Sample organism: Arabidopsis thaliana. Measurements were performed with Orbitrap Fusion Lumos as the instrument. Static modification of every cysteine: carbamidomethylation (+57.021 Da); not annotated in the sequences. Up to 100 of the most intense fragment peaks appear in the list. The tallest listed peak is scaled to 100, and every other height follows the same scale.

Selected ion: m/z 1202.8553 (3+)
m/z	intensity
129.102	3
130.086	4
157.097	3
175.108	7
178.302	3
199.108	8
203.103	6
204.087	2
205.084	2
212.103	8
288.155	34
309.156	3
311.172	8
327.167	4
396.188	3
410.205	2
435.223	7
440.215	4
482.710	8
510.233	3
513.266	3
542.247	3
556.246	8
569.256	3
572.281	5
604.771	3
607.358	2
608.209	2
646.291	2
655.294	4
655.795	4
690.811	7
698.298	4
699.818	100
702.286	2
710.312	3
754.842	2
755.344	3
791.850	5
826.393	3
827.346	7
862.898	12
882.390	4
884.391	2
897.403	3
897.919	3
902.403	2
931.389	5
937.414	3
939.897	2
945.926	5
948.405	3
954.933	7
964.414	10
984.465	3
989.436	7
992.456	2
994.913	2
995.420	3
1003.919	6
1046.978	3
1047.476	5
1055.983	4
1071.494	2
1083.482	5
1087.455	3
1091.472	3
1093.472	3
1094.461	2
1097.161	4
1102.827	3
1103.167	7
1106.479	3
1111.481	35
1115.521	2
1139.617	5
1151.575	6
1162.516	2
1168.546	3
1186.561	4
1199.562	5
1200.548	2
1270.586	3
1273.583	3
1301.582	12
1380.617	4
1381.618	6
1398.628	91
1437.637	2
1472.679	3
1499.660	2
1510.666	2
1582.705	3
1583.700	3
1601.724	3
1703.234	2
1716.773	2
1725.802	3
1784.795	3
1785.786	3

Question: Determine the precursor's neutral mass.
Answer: Multiplying (m/z − 1.00728) by 3 gives a neutral mass of 3605.544 Da.

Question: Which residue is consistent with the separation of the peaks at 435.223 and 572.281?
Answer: Here the gap is 137.058, a match for histidine (H) with its residue mass of 137.059.

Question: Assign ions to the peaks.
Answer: 175.108: a2, 199.108: internal-TP, 203.103: b2, 212.103: internal-PN, 288.155: y3, 309.156: internal-PTQ-H2O, 311.172: internal-PNV, 327.167: internal-PTQ, 396.188: b4-H2O, 410.205: internal-QPPS, 435.223: y4, 440.215: internal-PNVE, 513.266: b5, 569.256: internal-PNVEE, 572.281: y5, 690.811: y13-H2O^2, 698.298: internal-PNVEEE, 699.818: y13^2, 754.842: y14-H2O^2, 755.344: y14-NH3^2, 862.898: y16^2, 882.390: b8-H2O, 884.391: y8-H2O, 897.403: y17-H3PO4^2, 897.919: y17-H3PO4^2 iso1, 902.403: y8, 989.436: y9, 994.913: y18-NH3^2, 995.420: y18-NH3^2 iso1, 1055.983: b20-H3PO4^2, 1094.461: y20-H2O^2, 1115.521: b10, 1168.546: b11-H2O, 1186.561: b11, 1273.583: b12, 1301.582: y12, 1380.617: y13-H2O, 1381.618: y13-NH3, 1398.628: y13, 1472.679: b14, 1583.700: b15-H2O, 1601.724: b15, 1784.795: b17-H3PO4, 1785.786: b17-H3PO4 iso1

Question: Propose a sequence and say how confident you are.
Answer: TTPNVEEEKSASQAENS(+79.97)PTQPPSQSNTDHFPTA (prob. 0.98)

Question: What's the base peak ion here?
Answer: The peak at m/z 699.818 comes from y13^2, that is, the last 13 residues (PPSQSNTDHFPTA), charge 2+.

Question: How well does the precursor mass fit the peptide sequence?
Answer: The calculated m/z is 1202.8550, so the error is +0.3 ppm.